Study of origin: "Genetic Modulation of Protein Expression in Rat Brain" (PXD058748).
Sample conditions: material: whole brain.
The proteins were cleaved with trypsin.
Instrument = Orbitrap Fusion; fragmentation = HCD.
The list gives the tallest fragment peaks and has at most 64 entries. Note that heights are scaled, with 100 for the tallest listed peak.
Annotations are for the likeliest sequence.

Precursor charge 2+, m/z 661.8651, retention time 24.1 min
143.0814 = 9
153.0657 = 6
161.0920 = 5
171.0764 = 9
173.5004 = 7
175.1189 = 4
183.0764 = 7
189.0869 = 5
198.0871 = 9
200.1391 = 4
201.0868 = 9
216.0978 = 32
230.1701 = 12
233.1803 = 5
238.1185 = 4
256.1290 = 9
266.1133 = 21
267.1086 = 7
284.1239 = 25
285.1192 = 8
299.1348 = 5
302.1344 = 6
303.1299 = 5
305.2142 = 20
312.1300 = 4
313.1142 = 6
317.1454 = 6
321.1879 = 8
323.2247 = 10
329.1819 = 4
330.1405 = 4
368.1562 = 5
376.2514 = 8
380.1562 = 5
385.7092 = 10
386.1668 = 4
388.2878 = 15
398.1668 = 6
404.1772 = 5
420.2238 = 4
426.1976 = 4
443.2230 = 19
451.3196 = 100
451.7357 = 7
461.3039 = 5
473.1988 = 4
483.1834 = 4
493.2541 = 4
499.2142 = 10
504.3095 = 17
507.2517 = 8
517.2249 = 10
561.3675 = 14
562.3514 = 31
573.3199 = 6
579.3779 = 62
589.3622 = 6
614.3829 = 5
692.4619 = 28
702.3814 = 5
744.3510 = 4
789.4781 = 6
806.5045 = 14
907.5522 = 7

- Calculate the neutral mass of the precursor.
  The expression (m/z − 1.00728) × 2 evaluates to 1321.716 Da.

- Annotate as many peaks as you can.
  451.3196 -> y1, 579.3779 -> y2, 692.4619 -> y3, 806.5045 -> y4, 907.5522 -> y5, 201.0868 -> b2, 302.1344 -> b3, 517.2249 -> b5, 744.3510 -> b7, 561.3675 -> y2-H2O, 562.3514 -> y2-NH3, 789.4781 -> y4-NH3, 183.0764 -> b2-H2O, 284.1239 -> b3-H2O, 398.1668 -> b4-H2O, 499.2142 -> b5-H2O, 161.0920 -> internal-ST-CO, 171.0764 -> internal-ST-H2O, 189.0869 -> internal-ST, 198.0871 -> internal-TN-H2O, 216.0978 -> internal-TN, 285.1192 -> internal-STN-H2O, 299.1348 -> internal-TNT-H2O, 303.1299 -> internal-STN, 312.1300 -> internal-NTN-H2O, 317.1454 -> internal-TNT, 329.1819 -> internal-TNL, 330.1405 -> internal-NTN, 404.1772 -> internal-STNT, 443.2230 -> internal-NTNL, 305.2142 -> cleaved tag

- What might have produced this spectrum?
  (ac)-ASTNTNLQK(tmtpro) (near certain, 99%)

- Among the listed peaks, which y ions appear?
  y1, y2, y3, y4 and y5.

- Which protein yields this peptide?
  vesicle-fusing ATPase (Vps4b, Q4KLL7), residues 2 to 10.